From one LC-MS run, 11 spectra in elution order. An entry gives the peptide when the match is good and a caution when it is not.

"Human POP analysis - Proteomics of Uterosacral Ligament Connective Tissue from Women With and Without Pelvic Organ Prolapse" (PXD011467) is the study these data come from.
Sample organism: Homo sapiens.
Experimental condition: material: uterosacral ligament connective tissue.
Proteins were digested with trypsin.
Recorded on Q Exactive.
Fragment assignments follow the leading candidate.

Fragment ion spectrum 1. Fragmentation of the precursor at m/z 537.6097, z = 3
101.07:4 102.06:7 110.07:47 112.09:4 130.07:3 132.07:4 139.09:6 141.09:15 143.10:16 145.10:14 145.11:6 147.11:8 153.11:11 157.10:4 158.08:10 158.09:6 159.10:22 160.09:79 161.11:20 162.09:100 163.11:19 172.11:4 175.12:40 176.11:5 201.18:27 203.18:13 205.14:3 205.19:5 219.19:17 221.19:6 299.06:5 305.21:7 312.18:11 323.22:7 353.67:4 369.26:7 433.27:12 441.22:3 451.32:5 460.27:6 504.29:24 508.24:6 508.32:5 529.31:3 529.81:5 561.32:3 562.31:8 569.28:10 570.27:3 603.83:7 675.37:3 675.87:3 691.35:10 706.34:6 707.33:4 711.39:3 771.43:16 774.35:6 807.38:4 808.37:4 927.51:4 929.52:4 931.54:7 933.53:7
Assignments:
* 101.07 = imm. Q
* 102.06 = imm. E
* 110.07 = imm. H
* 112.09 = imm. R-NH3
* 158.09 = y1-NH3
* 175.12 = y1
* 312.18 = y2
* 353.67 = y5^2
* 433.27 = b1
* 441.22 = y3
* 562.31 = b2
* 569.28 = y4
* 691.35 = b3
* 706.34 = y5
* 807.38 = y6
Candidate: [+304.2054]-QQ[+0.9840]ELTHQEHR [fairly high, 95%]
Formula: C60[13C]7H107N22[15N]O23
Calculated monoisotopic mass: 1609.8115 Da
Bonds covered: 9 of 9
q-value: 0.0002
Neutral mass: 1609.807 Da

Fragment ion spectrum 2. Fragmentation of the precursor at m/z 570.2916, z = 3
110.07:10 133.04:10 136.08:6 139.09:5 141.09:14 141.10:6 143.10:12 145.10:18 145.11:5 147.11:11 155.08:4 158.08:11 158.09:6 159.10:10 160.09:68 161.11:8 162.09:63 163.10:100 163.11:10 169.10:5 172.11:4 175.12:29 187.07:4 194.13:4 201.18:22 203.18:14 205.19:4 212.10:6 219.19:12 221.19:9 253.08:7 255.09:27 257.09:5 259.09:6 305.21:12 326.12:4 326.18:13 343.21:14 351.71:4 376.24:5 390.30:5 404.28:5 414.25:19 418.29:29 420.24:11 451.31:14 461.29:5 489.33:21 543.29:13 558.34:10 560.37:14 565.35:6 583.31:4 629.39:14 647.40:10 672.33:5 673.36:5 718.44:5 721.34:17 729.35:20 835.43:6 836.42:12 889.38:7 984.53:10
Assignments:
* 133.04 = imm. C(cam)
* 158.09 = y1-NH3
* 172.11 = y3^2
* 175.12 = y1
* 326.18 = y3-NH3
* 343.21 = y3
* 390.30 = a1
* 414.25 = y4
* 418.29 = b1
* 489.33 = b2
* 543.29 = y5
* 560.37 = b3
* 629.39 = b4-H2O
* 647.40 = b4
* 672.33 = y6
* 718.44 = b5
* 729.35 = y7
* 889.38 = y8
Candidate: [+304.2054]-IAASATC[+57.0215]GEEAPAR with an M+1 precursor [high, 99%]
Formula: C63[13C]7H118N21[15N]O25S
Calculated monoisotopic mass: 1706.8564 Da
Bonds covered: 12 of 13
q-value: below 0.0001
Neutral mass: 1707.853 Da (M+1 peak)

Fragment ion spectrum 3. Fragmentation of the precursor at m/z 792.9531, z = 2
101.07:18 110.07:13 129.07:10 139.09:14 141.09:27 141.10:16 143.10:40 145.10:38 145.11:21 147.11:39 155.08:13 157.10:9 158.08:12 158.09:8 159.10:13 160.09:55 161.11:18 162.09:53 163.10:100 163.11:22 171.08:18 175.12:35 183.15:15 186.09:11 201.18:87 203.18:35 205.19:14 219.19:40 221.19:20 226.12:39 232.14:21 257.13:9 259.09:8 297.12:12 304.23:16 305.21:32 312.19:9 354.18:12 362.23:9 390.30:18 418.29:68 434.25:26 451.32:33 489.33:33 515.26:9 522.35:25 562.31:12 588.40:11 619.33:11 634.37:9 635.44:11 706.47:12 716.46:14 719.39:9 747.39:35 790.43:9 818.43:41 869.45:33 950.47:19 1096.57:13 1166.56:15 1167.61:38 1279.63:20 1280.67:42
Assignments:
* 101.07 = imm. Q
* 158.09 = y1-NH3
* 175.12 = y1
* 232.14 = y2
* 390.30 = a1
* 418.29 = b1
* 489.33 = b2
* 515.26 = y5
* 588.40 = b3
* 716.46 = b4
* 869.45 = y9
* 1096.57 = y11
* 1167.61 = y12
Candidate: [+304.2054]-IAVQPGTVGPQ[+0.9840]GR [fairly high, 95%]
Formula: C62[13C]7H117N20[15N]O21
Calculated monoisotopic mass: 1583.8938 Da
Bonds covered: 7 of 12
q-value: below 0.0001
Neutral mass: 1583.892 Da

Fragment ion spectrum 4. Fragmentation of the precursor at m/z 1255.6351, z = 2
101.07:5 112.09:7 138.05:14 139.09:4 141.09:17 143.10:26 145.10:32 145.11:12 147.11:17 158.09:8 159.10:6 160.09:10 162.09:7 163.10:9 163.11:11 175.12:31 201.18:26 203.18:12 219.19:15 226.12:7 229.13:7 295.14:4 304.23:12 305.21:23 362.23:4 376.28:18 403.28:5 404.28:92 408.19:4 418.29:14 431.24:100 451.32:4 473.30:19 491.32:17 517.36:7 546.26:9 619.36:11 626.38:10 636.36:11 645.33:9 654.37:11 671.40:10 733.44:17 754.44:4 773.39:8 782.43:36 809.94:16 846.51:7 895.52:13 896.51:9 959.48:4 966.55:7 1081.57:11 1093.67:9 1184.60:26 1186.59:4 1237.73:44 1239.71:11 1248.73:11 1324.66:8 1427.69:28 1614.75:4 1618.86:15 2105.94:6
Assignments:
* 101.07 = imm. Q
* 112.09 = imm. R-NH3
* 158.09 = y1-NH3
* 175.12 = y1
* 226.12 = PQ internal
* 229.13 = y2-NH3
* 305.21 = tag ion
* 376.28 = a1
* 404.28 = b1
* 431.24 = y4
* 473.30 = b2-H2O
* 491.32 = b2
* 546.26 = y5
* 626.38 = a3
* 636.36 = b3-H2O
* 645.33 = y6
* 654.37 = b3
* 754.44 = a4
* 773.39 = y7
* 782.43 = b4
* 895.52 = b5
* 959.48 = y9
* 966.55 = b6
* 1081.57 = b7
* 1184.60 = y11
* 1324.66 = b10
* 1427.69 = y14
Candidate: [+304.2054]-VSYQLADGGEPQSVQVDGQAR with an M+2 precursor [high, 99%]
Formula: C99[13C]7H170N31[15N]O38
Calculated monoisotopic mass: 2507.2559 Da
Bonds covered: 14 of 20
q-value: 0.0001
Neutral mass: 2509.256 Da (M+2 peak)

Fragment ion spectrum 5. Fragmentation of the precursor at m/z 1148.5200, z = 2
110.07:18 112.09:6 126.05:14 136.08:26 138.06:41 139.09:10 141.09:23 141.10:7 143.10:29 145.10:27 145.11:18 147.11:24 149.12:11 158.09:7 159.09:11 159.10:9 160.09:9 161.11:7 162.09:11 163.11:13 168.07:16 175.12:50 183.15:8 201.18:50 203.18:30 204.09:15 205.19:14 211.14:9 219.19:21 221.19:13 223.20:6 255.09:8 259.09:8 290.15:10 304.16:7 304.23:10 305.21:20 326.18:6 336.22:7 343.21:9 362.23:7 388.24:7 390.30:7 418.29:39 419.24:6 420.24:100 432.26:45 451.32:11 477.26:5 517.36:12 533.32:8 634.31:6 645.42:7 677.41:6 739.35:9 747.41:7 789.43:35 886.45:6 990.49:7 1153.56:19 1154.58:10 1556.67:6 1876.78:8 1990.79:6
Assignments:
* 112.09 = imm. R-NH3
* 136.08 = imm. Y
* 158.09 = y1-NH3
* 159.09 = imm. W
* 175.12 = y1
* 305.21 = tag ion
* 343.21 = y3-H2O
* 420.24 = b1
* 432.26 = y4
* 477.26 = b2
* 634.31 = y6
* 739.35 = b4
* 747.41 = y7
* 990.49 = y9
* 1153.56 = y10
* 1556.67 = y13
Candidate: [+304.2054]-N[+0.9840]GFDQC[+57.0215]DYGWLSDASVR with an M+1 precursor [fairly high, 85%]
Formula: C92[13C]7H143N26[15N]O34S
Calculated monoisotopic mass: 2294.0217 Da
Bonds covered: 9 of 16
Neutral mass: 2295.025 Da (M+1 peak)

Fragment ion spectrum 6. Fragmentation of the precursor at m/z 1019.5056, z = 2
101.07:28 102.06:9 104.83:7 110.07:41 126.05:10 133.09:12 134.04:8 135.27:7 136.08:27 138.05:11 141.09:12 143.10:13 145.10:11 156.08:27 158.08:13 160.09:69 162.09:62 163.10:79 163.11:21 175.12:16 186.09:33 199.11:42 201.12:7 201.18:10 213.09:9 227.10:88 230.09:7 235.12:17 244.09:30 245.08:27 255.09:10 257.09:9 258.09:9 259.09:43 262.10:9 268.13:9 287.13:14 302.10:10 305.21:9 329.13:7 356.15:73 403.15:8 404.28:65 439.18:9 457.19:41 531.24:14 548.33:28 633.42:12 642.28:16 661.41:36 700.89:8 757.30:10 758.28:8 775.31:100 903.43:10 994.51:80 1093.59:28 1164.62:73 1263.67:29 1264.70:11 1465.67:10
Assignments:
* 101.07 = imm. Q
* 102.06 = imm. E
* 134.04 = y1
* 244.09 = y2-H2O
* 245.08 = y2-NH3
* 262.10 = y2
* 287.13 = TGQ internal
* 302.10 = y3-NH3
* 403.15 = y4-NH3
* 404.28 = b1
* 457.19 = PEET internal
* 548.33 = b3
* 633.42 = a4
* 661.41 = b4
* 757.30 = y7-H2O
* 758.28 = y7-NH3
* 775.31 = y7
* 994.51 = b7
* 1093.59 = b8
* 1164.62 = b9
* 1263.67 = b10
Candidate: [+304.2054]-VSGISMDVAVPEETGQD [high, 99%]
Formula: C78[13C]7H140N21[15N]O33S
Calculated monoisotopic mass: 2036.9879 Da
Bonds covered: 9 of 16
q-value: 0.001
Neutral mass: 2036.997 Da

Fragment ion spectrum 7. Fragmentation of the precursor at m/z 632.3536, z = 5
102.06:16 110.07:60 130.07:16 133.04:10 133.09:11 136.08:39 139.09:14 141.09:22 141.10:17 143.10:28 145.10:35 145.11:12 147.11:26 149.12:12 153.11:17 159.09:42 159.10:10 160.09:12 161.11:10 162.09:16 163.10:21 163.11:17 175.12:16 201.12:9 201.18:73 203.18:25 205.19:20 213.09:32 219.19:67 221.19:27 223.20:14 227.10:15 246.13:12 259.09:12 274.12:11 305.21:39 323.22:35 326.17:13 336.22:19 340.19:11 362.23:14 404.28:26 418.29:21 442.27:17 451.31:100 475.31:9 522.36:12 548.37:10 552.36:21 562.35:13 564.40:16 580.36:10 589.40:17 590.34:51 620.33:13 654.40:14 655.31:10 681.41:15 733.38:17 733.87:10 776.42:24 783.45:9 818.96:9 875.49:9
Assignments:
* 102.06 = imm. E
* 133.04 = imm. C(cam)
* 159.09 = imm. W
* 305.21 = tag ion
* 326.17 = PDI internal
* 362.23 = b1
* 451.31 = y1
* 475.31 = b2
* 552.36 = y2
* 562.35 = a3
* 590.34 = b3
* 654.40 = b6^2
* 681.41 = y3
* 776.42 = b4
* 818.96 = b9^2
* 875.49 = b5
Candidate: [+304.2054]-GLDWVK[+304.2054]EEAPDILC[+57.0215]LQETK[+304.2054] with an M+1 precursor [high, 98%]
Formula: C120[13C]21H230N33[15N]3O42S
Calculated monoisotopic mass: 3155.7305 Da
Bonds covered: 10 of 18
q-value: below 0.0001
Neutral mass: 3156.732 Da (M+1 peak)

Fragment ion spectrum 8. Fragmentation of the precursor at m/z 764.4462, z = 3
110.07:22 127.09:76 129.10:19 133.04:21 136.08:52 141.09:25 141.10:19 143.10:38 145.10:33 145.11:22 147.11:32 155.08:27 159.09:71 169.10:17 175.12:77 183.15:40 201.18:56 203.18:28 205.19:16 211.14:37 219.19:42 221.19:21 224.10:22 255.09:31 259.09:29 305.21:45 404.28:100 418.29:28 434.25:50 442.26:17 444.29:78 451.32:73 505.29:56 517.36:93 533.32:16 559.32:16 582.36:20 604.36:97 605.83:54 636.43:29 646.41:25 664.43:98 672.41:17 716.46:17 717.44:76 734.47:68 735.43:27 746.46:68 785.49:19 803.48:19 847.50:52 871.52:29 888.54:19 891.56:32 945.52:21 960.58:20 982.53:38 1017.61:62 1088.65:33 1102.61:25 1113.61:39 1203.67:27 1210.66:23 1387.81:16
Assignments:
* 136.08 = imm. Y
* 175.12 = y1
* 404.28 = b1
* 444.29 = y4
* 533.32 = b2
* 604.36 = b3
* 717.44 = b4
* 785.49 = y7
Candidate: [+304.2054]-VEALYELLRDQ[+0.9840]VLGVLR [low, 55%]; else [+304.2054]-VEALYELLRDQVLGVLR with an M+1 precursor [very low, 5%]
Neutral mass: 2290.317 Da

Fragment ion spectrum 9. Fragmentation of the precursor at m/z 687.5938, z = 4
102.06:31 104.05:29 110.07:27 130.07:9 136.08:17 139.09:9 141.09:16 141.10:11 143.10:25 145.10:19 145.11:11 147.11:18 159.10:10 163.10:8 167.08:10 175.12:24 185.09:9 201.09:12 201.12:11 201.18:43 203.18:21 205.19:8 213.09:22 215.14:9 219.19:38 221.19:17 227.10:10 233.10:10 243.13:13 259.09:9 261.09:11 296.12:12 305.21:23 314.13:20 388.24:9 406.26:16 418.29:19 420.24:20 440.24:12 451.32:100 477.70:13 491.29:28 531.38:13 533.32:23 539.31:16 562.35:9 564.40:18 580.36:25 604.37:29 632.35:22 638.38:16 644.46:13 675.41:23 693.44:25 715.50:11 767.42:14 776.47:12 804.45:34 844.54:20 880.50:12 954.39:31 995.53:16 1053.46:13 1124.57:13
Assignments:
* 102.06 = imm. E
* 104.05 = imm. M
* 110.07 = imm. H
* 175.12 = y1
* 296.12 = PDT-H2O internal
* 314.13 = PDT internal
* 440.24 = y3
* 491.29 = b1
* 539.31 = y4
* 604.37 = b2
* 638.38 = y5
* 675.41 = b3
* 767.42 = y6
* 804.45 = b4
* 880.50 = y7
* 995.53 = y8
* 1124.57 = y9
Candidate: [+304.2054]-WLAEMEMPDTLEDLEVVQHR with an M+2 precursor [high, 99%]
Formula: C113[13C]7H189N30[15N]O38S2
Calculated monoisotopic mass: 2744.3456 Da
Bonds covered: 12 of 19
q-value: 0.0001
Neutral mass: 2746.346 Da (M+2 peak)

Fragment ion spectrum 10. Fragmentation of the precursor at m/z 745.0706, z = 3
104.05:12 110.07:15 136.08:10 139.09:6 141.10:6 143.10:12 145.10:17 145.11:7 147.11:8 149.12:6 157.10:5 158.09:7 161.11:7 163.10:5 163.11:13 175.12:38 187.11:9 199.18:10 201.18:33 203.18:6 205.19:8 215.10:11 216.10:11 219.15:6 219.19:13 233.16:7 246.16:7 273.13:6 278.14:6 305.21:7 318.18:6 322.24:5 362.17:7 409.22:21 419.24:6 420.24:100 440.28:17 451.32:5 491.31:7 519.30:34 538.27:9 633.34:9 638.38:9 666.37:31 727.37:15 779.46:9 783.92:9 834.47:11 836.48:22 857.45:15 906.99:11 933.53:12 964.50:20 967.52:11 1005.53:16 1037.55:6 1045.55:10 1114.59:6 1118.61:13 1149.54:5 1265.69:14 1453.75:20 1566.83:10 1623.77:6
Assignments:
* 104.05 = imm. M
* 136.08 = imm. Y
* 158.09 = y1-NH3
* 175.12 = y1
* 419.24 = YVR internal
* 633.34 = y11^2
* 638.38 = a3
* 666.37 = b3
* 727.37 = y13^2
* 779.46 = b4
* 783.92 = y14^2
* 1453.75 = b12
* 1566.83 = y14
Candidate: [+304.2054]-M[+15.9949]TLLTSGGAGMLYVRWR with an M+1 precursor [low, 45%]
Neutral mass: 2232.190 Da (M+1 peak)

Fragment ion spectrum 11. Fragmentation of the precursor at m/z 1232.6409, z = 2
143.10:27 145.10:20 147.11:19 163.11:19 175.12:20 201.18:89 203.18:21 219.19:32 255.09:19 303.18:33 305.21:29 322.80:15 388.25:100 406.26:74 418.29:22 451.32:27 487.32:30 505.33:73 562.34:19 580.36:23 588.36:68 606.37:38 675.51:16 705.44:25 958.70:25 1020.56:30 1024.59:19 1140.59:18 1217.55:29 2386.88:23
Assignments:
* 175.12 = y1
* 303.18 = y2
* 305.21 = tag ion
* 406.26 = b1
* 487.32 = b2-H2O
* 505.33 = b2
* 588.36 = b3-H2O
* 606.37 = b3
* 705.44 = b4
* 1020.56 = b6
* 1217.55 = y10
Candidate: [+304.2054]-TVTVWELISSEYFTAEQR with an M+1 precursor [fairly high, 90%]
Formula: C105[13C]7H171N26[15N]O35
Calculated monoisotopic mass: 2462.2636 Da
Bonds covered: 8 of 17
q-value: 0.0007
Neutral mass: 2463.267 Da (M+1 peak)